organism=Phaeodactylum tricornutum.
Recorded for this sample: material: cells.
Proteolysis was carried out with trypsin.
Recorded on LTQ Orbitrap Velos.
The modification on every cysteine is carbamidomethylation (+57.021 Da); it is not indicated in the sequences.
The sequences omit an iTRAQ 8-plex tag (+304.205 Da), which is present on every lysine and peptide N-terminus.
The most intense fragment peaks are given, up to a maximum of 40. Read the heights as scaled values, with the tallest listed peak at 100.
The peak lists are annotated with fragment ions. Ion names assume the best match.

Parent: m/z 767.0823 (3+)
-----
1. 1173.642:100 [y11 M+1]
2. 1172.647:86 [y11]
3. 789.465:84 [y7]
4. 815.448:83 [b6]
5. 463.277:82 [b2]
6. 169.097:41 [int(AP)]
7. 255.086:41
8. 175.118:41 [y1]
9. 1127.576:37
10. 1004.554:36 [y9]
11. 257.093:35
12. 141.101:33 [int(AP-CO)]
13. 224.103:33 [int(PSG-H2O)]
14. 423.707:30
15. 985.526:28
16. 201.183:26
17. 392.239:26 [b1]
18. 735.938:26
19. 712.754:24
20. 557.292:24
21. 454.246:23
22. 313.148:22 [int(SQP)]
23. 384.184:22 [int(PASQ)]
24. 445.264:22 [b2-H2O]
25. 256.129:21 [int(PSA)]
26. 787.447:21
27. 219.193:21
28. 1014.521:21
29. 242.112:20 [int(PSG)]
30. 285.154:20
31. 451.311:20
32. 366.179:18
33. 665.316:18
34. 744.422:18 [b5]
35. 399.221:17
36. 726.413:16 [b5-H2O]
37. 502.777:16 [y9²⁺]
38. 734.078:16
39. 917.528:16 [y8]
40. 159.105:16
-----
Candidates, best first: {"SAPPSAPSGAPASQPVFLGTR": "probable, 90%"}
Modifications: only the fixed ones; Molecular formula: C95[13C]7H163N28[15N]O31; Calculated monoisotopic mass: 2298.2275 Da; Error: -1.1 ppm; Intensity explained: 63%; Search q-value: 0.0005; Protein match: dihydrolipoyllysine-residue succinyltransferase (PTTT1_LOCUS31782, A0A8J9SZL0); Residues: 125-145